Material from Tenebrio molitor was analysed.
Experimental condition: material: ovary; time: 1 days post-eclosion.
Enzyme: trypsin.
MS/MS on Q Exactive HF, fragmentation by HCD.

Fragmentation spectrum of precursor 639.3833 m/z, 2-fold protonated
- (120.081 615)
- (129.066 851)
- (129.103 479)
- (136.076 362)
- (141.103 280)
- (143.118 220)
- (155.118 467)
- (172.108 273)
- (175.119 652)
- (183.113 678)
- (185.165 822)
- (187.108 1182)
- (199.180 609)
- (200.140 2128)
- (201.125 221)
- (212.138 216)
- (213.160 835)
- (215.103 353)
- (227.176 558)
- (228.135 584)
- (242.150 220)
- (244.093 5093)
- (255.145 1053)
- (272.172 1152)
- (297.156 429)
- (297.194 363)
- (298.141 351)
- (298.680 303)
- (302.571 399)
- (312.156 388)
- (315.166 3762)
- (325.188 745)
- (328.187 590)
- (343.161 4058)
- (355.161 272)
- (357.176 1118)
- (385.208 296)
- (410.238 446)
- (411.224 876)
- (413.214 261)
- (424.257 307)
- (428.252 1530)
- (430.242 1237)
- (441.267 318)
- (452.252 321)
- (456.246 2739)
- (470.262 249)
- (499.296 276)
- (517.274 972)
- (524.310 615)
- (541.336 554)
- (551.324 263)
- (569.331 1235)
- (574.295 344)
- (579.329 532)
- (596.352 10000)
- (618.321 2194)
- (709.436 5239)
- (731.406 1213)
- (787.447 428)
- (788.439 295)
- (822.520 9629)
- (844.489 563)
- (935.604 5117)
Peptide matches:
1. GADVIIIPAGVPR (secure)
Modified residues: none
Chemical formula: C58H100N16O16
Precursor mass error: +1.3 ppm
Intensity explained: 75%
Backbone bonds with an ion: 9 of 12
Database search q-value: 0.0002
Taxon: Tenebrio molitor
Observed mass: 1276.752 Da
Peak labels: 129.066 is b2 | 175.119 is y1 | 185.165 is int. VI-CO | 187.108 is int. DV-CO | 199.180 is int. II-CO | 213.160 is int. VI | 215.103 is int. DV | 227.176 is int. II | 228.135 is int. AGV | 244.093 is b3 | 255.145 is y2-NH3 | 272.172 is y2 | 298.680 is y6²⁺ | 315.166 is a4 | 325.188 is int. PAGV | 328.187 is int. DVI | 343.161 is b4 | 428.252 is a5 | 456.246 is b5 | 499.296 is y5 | 541.336 is a6 | 551.324 is b6-H2O | 569.331 is b6 | 579.329 is y6-NH3 | 596.352 is y6 | 709.436 is y7 | 822.520 is y8 | 935.604 is y9